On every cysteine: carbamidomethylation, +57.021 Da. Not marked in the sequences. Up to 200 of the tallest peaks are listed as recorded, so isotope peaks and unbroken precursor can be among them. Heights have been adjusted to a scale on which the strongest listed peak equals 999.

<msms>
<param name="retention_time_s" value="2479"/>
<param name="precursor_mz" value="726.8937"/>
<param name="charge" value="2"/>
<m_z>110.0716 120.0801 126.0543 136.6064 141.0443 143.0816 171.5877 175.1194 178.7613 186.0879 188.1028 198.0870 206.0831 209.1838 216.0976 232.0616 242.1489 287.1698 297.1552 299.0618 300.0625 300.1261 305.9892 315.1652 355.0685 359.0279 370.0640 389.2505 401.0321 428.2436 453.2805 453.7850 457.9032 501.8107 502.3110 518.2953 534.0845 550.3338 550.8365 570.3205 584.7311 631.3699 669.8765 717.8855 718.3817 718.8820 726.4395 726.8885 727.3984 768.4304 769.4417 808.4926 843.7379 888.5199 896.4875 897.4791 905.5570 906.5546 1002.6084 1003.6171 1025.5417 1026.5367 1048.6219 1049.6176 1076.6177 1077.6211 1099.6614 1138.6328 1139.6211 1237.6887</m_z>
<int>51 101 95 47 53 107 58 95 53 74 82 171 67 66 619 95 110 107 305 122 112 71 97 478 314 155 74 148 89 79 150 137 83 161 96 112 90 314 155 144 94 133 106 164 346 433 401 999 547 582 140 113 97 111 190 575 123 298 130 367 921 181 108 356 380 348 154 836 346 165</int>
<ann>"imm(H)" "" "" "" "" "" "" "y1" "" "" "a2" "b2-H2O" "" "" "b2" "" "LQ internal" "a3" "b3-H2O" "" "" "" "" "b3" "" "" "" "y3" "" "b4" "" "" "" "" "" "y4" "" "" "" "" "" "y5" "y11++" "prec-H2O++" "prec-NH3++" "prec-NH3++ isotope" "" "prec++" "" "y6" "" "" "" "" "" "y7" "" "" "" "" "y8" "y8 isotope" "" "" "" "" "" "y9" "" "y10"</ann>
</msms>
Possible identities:
1. NTVLQQ(+0.98)HLETLR: 70%
2. NTVLQ(+0.98)QHLETLR: 30%
The site of the modification is ambiguous.
Source protein: High mobility group protein 20A (HMG20A, Q9NP66)
Location: 278-289
Observed mass: 1451.773 Da

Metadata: This sample is of Homo sapiens origin. Protease: trypsin. Acquired with HCD fragmentation.